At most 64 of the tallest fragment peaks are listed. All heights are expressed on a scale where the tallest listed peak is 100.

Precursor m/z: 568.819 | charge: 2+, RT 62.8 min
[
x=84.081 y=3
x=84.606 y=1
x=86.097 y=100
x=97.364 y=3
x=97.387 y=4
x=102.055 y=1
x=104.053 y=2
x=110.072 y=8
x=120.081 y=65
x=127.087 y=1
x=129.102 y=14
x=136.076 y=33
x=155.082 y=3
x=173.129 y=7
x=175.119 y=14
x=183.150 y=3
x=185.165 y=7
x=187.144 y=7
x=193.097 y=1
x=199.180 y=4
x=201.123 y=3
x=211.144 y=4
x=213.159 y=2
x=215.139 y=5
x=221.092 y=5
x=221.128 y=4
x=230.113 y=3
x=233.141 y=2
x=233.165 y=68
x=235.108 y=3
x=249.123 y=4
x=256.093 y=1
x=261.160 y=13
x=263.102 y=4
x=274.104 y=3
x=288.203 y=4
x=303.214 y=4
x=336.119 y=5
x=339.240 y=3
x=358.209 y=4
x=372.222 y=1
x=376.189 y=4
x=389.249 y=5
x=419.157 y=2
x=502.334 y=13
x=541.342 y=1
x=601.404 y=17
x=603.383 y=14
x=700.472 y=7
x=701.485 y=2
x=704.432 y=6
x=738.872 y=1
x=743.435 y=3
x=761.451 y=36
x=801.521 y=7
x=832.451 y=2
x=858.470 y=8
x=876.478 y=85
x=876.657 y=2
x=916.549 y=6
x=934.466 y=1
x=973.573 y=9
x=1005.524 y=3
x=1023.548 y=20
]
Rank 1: LFDGTTLTLR
Posterior probability: 0.99
Alternative assignments: none found
Molecular formula: C51H85N13O16 | Share of listed intensity explained: 71% | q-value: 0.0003 | Protein match: Amidohydrolase (Pden_3588, A1B812) | Residues: 78-87 | Residues whose order the peaks leave open: none
Fragment ions:
- 86.097: L/I immonium
- 120.081: F immonium
- 175.119: y1
- 187.144: internal TL-CO
- 215.139: internal TL
- 233.165: a2
- 235.108: internal FD-CO
- 256.093: internal DGT-H2O
- 261.160: b2
- 263.102: internal FD
- 274.104: internal DGT
- 288.203: y2
- 372.222: y3-NH3
- 376.189: b3
- 389.249: y3
- 502.334: y4
- 603.383: y5
- 704.432: y6
- 743.435: y7-H2O
- 761.451: y7
- 858.470: y8-H2O
- 876.478: y8
- 1023.548: y9

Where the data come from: Sample species: Paracoccus denitrificans SD1. Cell pellets lysed in detergent with heat and sonication, reduced (TCEP), alkylated (iodoacetamide), SP3 cleanup and tryptic digest, C18 desalting; nanoLC C18 reversed-phase, Orbitrap, data-independent acquisition. Sample details: material: cells. Protease used: trypsin. Run on Orbitrap Exploris 480, fragmented with HCD.